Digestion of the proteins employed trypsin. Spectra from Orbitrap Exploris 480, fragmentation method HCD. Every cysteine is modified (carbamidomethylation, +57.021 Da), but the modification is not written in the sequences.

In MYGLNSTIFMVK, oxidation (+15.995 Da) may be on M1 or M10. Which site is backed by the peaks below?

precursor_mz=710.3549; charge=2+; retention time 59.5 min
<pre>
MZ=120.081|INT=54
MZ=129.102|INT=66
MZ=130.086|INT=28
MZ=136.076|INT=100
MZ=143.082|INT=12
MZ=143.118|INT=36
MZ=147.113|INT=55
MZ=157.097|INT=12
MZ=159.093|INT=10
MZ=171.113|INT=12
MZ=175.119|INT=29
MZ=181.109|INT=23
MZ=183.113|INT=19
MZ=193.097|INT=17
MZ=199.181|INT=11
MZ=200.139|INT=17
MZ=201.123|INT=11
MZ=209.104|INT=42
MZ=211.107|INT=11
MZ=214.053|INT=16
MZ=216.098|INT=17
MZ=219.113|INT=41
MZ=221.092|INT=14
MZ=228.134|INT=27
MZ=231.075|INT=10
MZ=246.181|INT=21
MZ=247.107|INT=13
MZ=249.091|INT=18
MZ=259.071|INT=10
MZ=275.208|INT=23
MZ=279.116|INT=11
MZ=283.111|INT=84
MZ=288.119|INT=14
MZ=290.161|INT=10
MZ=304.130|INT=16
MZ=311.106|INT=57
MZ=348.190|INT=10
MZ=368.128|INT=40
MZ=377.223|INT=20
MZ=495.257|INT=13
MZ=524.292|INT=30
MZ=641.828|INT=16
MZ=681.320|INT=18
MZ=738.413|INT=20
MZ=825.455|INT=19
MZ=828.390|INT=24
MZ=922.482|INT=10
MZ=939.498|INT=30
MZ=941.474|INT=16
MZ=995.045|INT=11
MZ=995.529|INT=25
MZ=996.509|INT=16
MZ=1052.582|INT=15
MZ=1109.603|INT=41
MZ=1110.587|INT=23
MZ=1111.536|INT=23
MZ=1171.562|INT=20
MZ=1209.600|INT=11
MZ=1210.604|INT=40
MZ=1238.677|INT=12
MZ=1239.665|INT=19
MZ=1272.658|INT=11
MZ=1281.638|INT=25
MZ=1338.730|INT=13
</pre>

A modification at M1 accounts for b2 at 311.106, b3 at 368.128 and y10 at 1109.603, whereas one at M10 does not. The peptide is M[+15.9949]YGLNSTIFMVK; the site is M1.

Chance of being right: 0.99
Peak assignments:
* 136.076 = imm. Y
* 283.111 = a2
* 129.102 = y1-18
* 311.106 = b2
* 147.113 = y1
* 120.081 = imm. F
* 1109.603 = y10
* 368.128 = b3
* 143.118 = internal GL-28
* 524.292 = y4
* 939.498 = y8
* 130.086 = y1-17
* 228.134 = internal LN
* 246.181 = y2
* 377.223 = y3
* 825.455 = y7
* 200.139 = internal LN-28
* 193.097 = internal YG-28
* 304.130 = b3-64
* 1052.582 = y9
* 221.092 = internal YG
* 247.107 = b2-64
* 171.113 = internal GL
* 279.116 = internal FM
* 1209.600 = b11-64
* 1272.658 = y11
Likely interfering peptide: TM[+15.9949]TELFGEFGSGK, charge 2, m/z 710.33; its peaks: b2 249.091, y4 348.190, y5 495.257, y7 681.320, y8 828.390, y9 941.474, y11 1171.562